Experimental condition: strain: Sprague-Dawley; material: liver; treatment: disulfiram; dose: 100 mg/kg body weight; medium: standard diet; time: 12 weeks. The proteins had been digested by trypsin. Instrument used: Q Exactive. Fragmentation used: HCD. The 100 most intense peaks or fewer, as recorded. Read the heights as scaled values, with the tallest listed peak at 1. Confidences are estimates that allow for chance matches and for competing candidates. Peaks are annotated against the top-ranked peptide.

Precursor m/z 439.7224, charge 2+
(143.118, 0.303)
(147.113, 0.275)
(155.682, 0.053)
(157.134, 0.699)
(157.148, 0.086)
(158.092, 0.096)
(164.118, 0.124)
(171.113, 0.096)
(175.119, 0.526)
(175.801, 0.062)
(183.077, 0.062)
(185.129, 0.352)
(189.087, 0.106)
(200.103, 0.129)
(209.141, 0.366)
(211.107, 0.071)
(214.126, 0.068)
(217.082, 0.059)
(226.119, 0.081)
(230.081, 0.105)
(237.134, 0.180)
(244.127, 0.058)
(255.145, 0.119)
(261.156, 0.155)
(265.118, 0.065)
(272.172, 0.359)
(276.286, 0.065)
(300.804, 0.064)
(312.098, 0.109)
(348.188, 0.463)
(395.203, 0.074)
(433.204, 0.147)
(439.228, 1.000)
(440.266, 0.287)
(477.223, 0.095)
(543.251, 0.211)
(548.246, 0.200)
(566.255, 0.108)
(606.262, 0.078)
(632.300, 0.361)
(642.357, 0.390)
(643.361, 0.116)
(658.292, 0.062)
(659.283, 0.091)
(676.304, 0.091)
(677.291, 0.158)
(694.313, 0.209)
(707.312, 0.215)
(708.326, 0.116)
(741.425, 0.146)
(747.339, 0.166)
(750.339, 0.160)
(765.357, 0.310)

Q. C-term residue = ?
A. That is lysine (K).

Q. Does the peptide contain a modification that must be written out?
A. Yes, modified as follows: dioxidation on W4.

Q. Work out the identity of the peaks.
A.
mz,ion
147.113,y1
157.134,a2
185.129,b2
244.127,y2-NH3
261.156,y2
348.188,y3
548.246,y4-H2O
566.255,y4
676.304,y5-H2O
677.291,y5-NH3
694.313,y5
747.339,y6-H2O
765.357,y6

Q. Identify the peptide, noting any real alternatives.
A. LAQW(diox)SNK 90%

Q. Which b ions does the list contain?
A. b2.

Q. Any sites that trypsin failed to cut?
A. No missed sites.

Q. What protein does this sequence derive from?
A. Glutathione S-transferase Mu 1 (Gstm1, P04905), residues 212 to 218; the same sequence is also encoded elsewhere (other genes: 3).